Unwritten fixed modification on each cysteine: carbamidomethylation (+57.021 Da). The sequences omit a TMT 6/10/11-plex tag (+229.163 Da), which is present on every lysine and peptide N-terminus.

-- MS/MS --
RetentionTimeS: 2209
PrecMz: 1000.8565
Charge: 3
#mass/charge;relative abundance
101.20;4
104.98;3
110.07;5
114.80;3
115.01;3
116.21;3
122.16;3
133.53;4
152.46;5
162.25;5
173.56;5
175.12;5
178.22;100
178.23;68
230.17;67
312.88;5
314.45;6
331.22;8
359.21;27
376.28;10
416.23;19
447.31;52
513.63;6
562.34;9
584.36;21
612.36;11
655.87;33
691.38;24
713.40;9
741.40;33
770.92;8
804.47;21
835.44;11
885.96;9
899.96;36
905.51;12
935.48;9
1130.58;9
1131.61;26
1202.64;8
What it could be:
1) EGPVEPKDTEEEAPETLEDAK (prob. 99%)
Modified residues: only the fixed ones; Elemental formula: C121[13C]12H213N26[15N]3O48; Share of listed intensity explained: 66%; Cleavages seen: 15 of 20; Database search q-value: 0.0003; Precursor neutral mass: 2999.548 Da; Stretches of unproven order: P3-V4, P6-D8, T9-E10, P14-E15
Matched peaks: 230.17 intact tag | 331.22 a1 | 359.21 b1 | 376.28 y1 | 416.23 b2 | 447.31 y2 | 562.34 y3 | 584.36 a4 | 612.36 b4 | 655.87 b8++ | 691.38 y4 | 713.40 a5 | 741.40 b5 | 770.92 b10++ | 804.47 y5 | 835.44 b11++ | 899.96 b12++ | 905.51 y6 | 935.48 b13++ | 1130.58 y16++ | 1131.61 y8 | 1202.64 y9

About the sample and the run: This one is from Rattus norvegicus. The digestion used trypsin. Tandem mass spectra were obtained on Q Exactive by means of HCD fragmentation.